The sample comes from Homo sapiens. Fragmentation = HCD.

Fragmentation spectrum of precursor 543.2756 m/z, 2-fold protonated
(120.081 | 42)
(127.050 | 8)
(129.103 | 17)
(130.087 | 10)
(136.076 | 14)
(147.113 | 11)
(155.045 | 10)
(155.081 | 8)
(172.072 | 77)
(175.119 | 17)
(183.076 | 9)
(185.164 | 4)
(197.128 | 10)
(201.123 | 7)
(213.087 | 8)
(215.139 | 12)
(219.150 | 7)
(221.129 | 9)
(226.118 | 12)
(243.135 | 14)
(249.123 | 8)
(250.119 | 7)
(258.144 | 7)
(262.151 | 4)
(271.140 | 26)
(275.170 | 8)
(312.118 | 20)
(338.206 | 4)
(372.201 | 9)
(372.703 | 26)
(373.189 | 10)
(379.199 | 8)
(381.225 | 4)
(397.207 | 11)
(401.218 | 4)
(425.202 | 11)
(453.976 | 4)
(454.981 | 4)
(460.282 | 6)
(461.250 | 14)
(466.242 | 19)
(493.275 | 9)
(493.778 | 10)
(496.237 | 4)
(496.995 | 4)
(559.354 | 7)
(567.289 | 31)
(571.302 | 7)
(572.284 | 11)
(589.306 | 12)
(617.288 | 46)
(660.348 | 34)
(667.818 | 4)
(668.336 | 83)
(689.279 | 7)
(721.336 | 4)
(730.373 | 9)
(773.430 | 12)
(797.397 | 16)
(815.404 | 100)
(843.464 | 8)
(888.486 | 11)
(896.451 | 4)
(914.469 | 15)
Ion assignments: {"imm F": 120.08, "b(2)-NH3+": 155.05, "b(2)+": 172.07, "y(1)+": 175.12, "int. FT-CO": 221.13, "int. FT": 249.12, "y(2)+": 262.15, "b(3)+": 271.14, "y(4)+": 466.24, "y(5)+": 567.29, "y(6)+": 668.34, "y(7)-H2O+": 797.40, "y(7)+": 815.40, "y(8)+": 914.47}
Peptide call: GNVFTTGFSR
Est. probability: 99%
Modified residues: none
Chemical formula: C48H72N14O15
Error: +6.0 ppm
Share of listed intensity explained: 47%
Organism: Homo sapiens
Measured neutral mass: 1084.537 Da